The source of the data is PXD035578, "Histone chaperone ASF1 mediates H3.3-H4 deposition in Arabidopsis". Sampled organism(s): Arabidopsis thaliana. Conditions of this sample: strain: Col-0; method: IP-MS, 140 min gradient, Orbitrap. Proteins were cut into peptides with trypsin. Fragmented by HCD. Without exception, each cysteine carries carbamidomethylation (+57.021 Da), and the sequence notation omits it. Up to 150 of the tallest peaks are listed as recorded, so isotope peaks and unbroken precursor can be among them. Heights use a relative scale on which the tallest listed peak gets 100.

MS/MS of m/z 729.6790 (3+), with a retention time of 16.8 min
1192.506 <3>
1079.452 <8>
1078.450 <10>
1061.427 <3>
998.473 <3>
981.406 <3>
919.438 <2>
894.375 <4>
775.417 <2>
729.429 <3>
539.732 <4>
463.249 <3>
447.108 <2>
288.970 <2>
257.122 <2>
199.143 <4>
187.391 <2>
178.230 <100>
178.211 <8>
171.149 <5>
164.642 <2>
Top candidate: VVGQQQQNINPSSNDDCRK
P(correct): 0.90
Other candidates: none
Mods: only the fixed ones; Chemical formula: C86H143N31O34S; Monoisotopic mass: 2186.0134 Da; Intensity explained: 27%; Backbone bonds with an ion: 6 of 18; Neutral mass: 2186.015 Da; Order taken from the database: G3-I9, S13-D16, C17-K19
Annotation: {"463.249": "y3", "894.375": "y7", "981.406": "y8", "1078.450": "y9", "539.732": "y9^2+", "1192.506": "y10", "199.143": "b2", "1061.427": "y9-NH3", "171.149": "a2", "1079.452": "y9 isotope"}